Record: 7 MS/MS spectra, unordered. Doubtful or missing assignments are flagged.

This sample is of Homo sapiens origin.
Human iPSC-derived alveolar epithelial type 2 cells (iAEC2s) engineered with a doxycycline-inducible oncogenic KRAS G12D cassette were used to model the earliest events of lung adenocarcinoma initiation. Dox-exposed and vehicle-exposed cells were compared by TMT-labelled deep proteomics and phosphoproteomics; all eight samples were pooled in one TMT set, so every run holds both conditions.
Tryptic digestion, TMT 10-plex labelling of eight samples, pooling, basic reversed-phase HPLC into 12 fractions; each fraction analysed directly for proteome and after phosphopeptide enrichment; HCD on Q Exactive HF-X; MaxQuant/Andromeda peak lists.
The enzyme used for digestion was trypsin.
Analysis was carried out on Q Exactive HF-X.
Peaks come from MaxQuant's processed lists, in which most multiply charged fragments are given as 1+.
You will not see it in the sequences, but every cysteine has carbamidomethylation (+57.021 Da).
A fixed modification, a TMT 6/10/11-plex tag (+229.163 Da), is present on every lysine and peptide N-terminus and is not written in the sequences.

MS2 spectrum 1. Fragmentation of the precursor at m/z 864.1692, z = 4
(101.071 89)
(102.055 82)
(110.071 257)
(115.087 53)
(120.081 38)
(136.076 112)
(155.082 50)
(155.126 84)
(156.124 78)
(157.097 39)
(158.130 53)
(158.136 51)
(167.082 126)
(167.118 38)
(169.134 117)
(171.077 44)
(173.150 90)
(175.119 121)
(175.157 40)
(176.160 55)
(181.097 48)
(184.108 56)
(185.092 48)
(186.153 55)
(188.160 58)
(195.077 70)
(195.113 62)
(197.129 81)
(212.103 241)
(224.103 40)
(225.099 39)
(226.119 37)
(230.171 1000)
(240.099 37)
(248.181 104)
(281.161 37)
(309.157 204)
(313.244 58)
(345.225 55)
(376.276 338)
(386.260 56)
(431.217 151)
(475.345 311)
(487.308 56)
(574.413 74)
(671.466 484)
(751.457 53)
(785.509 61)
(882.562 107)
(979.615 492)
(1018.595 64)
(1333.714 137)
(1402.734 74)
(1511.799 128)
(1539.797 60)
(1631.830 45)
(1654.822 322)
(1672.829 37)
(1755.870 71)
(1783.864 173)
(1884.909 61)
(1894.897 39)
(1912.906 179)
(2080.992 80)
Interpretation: QKSNSQSDS[+79.9663]HDEEVS[+79.9663]PTPPNPVVK - 0.60; else QKSNSQSDS[+79.9663]HDEEVSPT[+79.9663]PPNPVVK - 0.20; else anything else - 0.20
Explained peaks (top candidate): y1 at 376.28, y2 at 475.35, y3 at 574.41, y4 at 671.47, y5 at 785.51, y6 at 882.56, y7 at 979.62, b8 at 1333.71, b9-98 at 1402.73, b10-98 at 1539.80, b11-98 at 1654.82, b12-98 at 1783.86, b13-98 at 1912.91, PP-28 internal at 167.12, PV-28 internal at 169.13, PN-28 internal at 184.11, PP internal at 195.11, PV internal at 197.13, PN internal at 212.10, PPN internal at 309.16, imm. Q at 101.07, imm. E at 102.06, imm. H at 110.07, cleaved tag at 230.17

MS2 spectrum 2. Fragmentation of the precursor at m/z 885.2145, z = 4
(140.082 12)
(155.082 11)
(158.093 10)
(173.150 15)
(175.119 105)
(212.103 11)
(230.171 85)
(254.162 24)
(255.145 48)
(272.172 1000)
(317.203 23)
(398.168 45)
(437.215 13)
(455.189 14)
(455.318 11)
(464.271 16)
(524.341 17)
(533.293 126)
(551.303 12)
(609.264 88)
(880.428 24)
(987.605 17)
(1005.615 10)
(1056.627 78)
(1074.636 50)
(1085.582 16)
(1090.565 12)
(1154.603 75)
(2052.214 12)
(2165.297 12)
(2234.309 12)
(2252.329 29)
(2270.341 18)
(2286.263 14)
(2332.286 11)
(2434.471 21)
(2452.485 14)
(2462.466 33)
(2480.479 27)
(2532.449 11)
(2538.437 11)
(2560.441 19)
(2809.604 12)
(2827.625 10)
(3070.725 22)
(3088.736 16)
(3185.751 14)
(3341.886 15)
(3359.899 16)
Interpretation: SFSPKS[+79.9663]PLELGEKLS[+79.9663]PLPGGPGAGDPR - 0.50; else SFS[+79.9663]PKSPLELGEKLS[+79.9663]PLPGGPGAGDPR - 0.25; else SFS[+79.9663]PKS[+79.9663]PLELGEKLSPLPGGPGAGDPR - 0.15
Explained peaks (top candidate): y1 at 175.12, y2 at 272.17, y10 at 880.43, y12 at 1090.57, b1 at 317.20, b2 at 464.27, b3 at 551.30, b5 at 1005.62, y1-17 at 158.09, y2-18 at 254.16, y2-17 at 255.15, b3-18 at 533.29, b5-18 at 987.61, b6-98 at 1074.64, b6-18 at 1154.60, b17-98 at 2560.44, PG internal at 155.08, PGG internal at 212.10, PGAGD internal at 398.17, PGGPGA internal at 437.22, PK internal at 455.32, cleaved tag at 230.17

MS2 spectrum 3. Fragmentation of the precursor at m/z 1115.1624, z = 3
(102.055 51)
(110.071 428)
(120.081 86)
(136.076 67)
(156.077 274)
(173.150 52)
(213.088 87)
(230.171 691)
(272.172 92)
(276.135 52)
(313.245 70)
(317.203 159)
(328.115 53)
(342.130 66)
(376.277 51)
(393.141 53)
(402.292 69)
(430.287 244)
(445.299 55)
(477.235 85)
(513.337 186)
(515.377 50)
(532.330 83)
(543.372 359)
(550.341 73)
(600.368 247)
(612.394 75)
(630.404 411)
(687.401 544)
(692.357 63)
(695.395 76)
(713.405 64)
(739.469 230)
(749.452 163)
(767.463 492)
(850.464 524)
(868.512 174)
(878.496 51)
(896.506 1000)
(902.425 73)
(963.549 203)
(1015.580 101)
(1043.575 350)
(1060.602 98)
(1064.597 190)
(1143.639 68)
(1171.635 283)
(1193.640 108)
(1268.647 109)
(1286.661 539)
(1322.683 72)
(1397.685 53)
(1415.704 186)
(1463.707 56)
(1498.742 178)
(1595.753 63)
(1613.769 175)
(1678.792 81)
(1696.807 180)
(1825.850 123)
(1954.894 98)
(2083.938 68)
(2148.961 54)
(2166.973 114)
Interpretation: SLLSHEFQDET[+79.9663]DT[+79.9663]EEETLYSSKH - 0.99
Explained peaks: y1 at 156.08, y2 at 513.34, y3 at 600.37, y4 at 687.40, y5 at 850.46, y6 at 963.55, y7 at 1064.60, y8 at 1193.64, y9 at 1322.68, b1 at 317.20, b2 at 430.29, b3 at 543.37, b4 at 630.40, b5 at 767.46, b6 at 896.51, b7 at 1043.58, b8 at 1171.64, b9 at 1286.66, b10 at 1415.70, b4-18 at 612.39, b5-18 at 749.45, b6-18 at 878.50, b9-18 at 1268.65, b10-18 at 1397.69, b11-98 at 1498.74, b12-98 at 1613.77, a2 at 402.29, a3 at 515.38, a5 at 739.47, a6 at 868.51, a7 at 1015.58, a8 at 1143.64, FQ internal at 276.14, SK internal at 445.30, SSK internal at 532.33, YSSK internal at 695.40, imm. E at 102.06, imm. H at 110.07, imm. F at 120.08, imm. Y at 136.08, cleaved tag at 230.17

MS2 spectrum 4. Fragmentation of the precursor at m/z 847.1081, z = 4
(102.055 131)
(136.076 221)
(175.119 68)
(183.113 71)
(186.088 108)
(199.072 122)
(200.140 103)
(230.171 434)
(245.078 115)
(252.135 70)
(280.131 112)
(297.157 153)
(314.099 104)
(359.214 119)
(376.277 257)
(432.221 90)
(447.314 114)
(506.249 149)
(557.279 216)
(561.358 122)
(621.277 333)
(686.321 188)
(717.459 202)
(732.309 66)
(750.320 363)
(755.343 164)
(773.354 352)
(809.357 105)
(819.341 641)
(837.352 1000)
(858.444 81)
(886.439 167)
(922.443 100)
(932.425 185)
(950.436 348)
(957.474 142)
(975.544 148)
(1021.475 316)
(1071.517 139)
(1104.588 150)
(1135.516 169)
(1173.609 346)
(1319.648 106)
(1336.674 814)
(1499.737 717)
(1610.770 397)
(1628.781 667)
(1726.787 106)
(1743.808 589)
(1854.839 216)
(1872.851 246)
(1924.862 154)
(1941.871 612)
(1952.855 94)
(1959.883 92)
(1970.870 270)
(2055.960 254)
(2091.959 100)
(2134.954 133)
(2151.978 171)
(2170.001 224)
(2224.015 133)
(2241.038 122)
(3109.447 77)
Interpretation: EM[+15.9949]DESLANLS[+79.9663]EDEYYS[+79.9663]EEERNAK - 0.99
Explained peaks: y1 at 376.28, y2 at 447.31, y3 at 561.36, y4 at 717.46, y6 at 975.54, y7 at 1104.59, b1 at 359.21, b2 at 506.25, b3 at 621.28, b4 at 750.32, b5 at 837.35, b6 at 950.44, b7 at 1021.48, b8 at 1135.52, y8-98 at 1173.61, y9-98 at 1336.67, y10-98 at 1499.74, y11-98 at 1628.78, y12-98 at 1743.81, y13-98 at 1872.85, b3-64 at 557.28, b4-64 at 686.32, b4-18 at 732.31, b5-64 at 773.35, b5-18 at 819.34, b6-64 at 886.44, b6-18 at 932.43, b7-64 at 957.47, b8-64 at 1071.52, a5 at 809.36, a6 at 922.44, AN internal at 186.09, DE internal at 245.08, imm. E at 102.06, imm. Y at 136.08, cleaved tag at 230.17

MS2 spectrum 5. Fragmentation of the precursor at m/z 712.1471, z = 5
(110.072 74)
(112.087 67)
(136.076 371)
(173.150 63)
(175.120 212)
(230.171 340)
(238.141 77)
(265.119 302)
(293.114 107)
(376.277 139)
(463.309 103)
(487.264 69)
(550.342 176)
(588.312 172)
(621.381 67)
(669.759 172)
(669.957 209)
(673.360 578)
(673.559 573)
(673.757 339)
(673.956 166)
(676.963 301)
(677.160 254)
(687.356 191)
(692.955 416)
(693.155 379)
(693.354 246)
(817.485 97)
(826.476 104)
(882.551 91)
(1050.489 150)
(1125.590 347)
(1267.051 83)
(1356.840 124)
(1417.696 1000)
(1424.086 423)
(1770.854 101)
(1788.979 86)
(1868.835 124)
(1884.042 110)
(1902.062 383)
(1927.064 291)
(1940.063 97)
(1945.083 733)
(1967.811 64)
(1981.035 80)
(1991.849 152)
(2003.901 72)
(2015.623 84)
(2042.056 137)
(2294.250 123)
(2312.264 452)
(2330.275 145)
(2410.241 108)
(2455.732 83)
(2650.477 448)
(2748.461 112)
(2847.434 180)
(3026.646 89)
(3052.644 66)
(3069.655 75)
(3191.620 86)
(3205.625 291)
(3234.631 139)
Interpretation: SGT[+79.9663]PTQDEMMDKPTSSSVDTM[+15.9949]SLLSK - 0.35; else SGTPT[+79.9663]QDEMMDKPTSSSVDTM[+15.9949]SLLSK - 0.15; else anything else - 0.50
Explained peaks (top candidate): y1 at 376.28, y2 at 463.31, b19^2 at 1267.05, cleaved tag at 230.17

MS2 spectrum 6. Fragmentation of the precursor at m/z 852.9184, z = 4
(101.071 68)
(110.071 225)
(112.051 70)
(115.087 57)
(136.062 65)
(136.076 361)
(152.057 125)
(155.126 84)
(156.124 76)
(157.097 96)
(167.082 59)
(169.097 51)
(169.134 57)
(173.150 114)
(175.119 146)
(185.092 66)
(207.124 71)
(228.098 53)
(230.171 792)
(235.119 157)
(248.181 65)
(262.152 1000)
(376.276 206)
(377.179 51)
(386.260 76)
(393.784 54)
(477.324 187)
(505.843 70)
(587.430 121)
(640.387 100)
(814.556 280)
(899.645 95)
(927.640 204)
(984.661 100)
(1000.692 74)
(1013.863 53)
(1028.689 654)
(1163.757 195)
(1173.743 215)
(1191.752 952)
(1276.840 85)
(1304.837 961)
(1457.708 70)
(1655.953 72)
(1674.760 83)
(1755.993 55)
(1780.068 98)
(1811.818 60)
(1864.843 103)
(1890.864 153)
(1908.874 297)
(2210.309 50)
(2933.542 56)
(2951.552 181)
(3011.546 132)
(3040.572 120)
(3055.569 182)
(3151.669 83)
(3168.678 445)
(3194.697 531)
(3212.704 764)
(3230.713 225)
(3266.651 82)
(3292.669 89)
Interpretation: KVQLTYLPHGCPKTS[+79.9663]S[+79.9663]EEEDSR - 0.40; else KVQLTYLPHGCPKT[+79.9663]S[+79.9663]SEEEDSR - 0.30; else KVQLTYLPHGCPKT[+79.9663]SS[+79.9663]EEEDSR - 0.30
Explained peaks (top candidate): y1 at 175.12, y2 at 262.15, y3 at 377.18, b1 at 587.43, b3 at 814.56, b4 at 927.64, b5 at 1028.69, b6 at 1191.75, b7 at 1304.84, b11 at 1755.99, b13 at 2210.31, b5-18^2 at 505.84, b6-18 at 1173.74, a4 at 899.65, a5 at 1000.69, a6 at 1163.76, a7 at 1276.84, PH-28 internal at 207.12, PH internal at 235.12, imm. Q at 101.07, imm. H at 110.07, imm. Y at 136.08, cleaved tag at 230.17

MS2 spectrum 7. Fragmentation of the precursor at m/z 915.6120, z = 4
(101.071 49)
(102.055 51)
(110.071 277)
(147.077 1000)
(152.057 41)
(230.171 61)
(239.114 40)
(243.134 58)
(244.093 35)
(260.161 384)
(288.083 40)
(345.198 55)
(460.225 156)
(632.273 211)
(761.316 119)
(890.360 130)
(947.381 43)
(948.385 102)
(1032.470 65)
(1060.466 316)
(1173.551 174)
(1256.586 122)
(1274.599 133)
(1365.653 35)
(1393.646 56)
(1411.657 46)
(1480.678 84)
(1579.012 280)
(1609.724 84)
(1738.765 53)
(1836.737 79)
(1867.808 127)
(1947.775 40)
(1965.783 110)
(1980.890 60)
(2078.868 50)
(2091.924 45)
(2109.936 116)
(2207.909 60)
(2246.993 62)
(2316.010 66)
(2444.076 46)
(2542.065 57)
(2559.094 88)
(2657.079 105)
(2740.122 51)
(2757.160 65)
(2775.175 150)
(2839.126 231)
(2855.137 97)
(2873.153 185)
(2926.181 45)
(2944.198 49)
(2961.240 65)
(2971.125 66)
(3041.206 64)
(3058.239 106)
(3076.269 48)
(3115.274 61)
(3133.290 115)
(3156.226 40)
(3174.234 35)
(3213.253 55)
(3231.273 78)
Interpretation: DDGDEEGLLTHS[+79.9663]EEELEHS[+79.9663]QDTDADDGALQ - 0.80; else DDGDEEGLLTHS[+79.9663]EEELEHSQDT[+79.9663]DADDGALQ - 0.15
Explained peaks (top candidate): y1 at 147.08, y2 at 260.16, b1 at 345.20, b2 at 460.23, b4 at 632.27, b5 at 761.32, b6 at 890.36, b7 at 947.38, b8 at 1060.47, b9 at 1173.55, b10 at 1274.60, b11 at 1411.66, b14 at 1836.74, b15 at 1965.78, b16 at 2078.87, b17 at 2207.91, b23 at 2971.13, y2-17 at 243.13, b10-18 at 1256.59, b11-18 at 1393.65, b12-98 at 1480.68, b13-98 at 1609.72, b14-98 at 1738.77, b15-98 at 1867.81, b15-18 at 1947.78, b16-98 at 1980.89, b17-98 at 2109.94, b18-98 at 2246.99, b20-98 at 2542.07, b21-98 at 2657.08, b23-98 at 2873.15, b24-98 at 2944.20, b26-98 at 3174.23, b27-98 at 3231.27, a8 at 1032.47, TH internal at 239.11, QD internal at 244.09, DGD internal at 288.08, imm. Q at 101.07, imm. E at 102.06, imm. H at 110.07, cleaved tag at 230.17